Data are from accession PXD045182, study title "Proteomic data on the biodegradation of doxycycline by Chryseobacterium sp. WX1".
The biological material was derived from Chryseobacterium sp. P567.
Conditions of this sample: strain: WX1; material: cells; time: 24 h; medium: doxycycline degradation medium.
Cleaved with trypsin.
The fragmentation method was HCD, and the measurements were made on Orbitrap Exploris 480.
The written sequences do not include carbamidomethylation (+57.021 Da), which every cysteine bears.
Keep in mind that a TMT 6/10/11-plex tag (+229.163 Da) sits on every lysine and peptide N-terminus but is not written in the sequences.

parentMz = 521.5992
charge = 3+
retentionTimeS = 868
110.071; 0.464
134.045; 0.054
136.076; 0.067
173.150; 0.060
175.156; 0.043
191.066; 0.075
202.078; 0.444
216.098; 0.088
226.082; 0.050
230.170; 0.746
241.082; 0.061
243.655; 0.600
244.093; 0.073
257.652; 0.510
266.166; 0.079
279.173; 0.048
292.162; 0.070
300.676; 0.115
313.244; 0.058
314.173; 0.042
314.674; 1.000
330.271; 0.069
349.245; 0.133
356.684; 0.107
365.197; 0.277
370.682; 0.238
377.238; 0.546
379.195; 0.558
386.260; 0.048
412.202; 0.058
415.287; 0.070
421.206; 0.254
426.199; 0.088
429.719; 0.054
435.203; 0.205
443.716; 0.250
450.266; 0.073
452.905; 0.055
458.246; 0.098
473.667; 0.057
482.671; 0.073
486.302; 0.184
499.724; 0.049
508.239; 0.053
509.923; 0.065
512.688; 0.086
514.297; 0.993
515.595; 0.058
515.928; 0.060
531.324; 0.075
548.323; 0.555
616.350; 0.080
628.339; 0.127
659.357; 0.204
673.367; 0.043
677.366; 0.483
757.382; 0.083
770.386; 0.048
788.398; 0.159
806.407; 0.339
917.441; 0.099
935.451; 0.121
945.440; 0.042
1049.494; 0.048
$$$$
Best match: FHNEEEKGD (near certain)
PTMs: only the fixed ones | Chemical formula: C62[13C]8H105N15[15N]2O23 | Share of listed intensity explained: 73% | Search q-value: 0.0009 | Residues whose order the peaks leave open: none
Interpreted peaks: imm H at 110.071 | y1 at 134.045 | y2 at 191.066 | NE-CO internal at 216.098 | NE-H2O internal at 226.082 | intact tag at 230.170 | NE internal at 244.093 | b2^2 at 257.652 | b3^2 at 314.674 | a1 at 349.245 | b4-NH3^2 at 370.682 | b1 at 377.238 | b4^2 at 379.195 | KG internal at 415.287 | b5-NH3^2 at 435.203 | b5^2 at 443.716 | a2 at 486.302 | b6-NH3^2 at 499.724 | b6^2 at 508.239 | b2 at 514.297 | prec-H2O^3 at 515.595 | prec-NH3^3 at 515.928 | y3 at 548.323 | EEK internal at 616.350 | b3 at 628.339 | y4-H2O at 659.357 | EEKG internal at 673.367 | y4 at 677.366 | b4 at 757.382 | y5-H2O at 788.398 | y5 at 806.407 | y6-H2O at 917.441 | y6 at 935.451 | y7 at 1049.494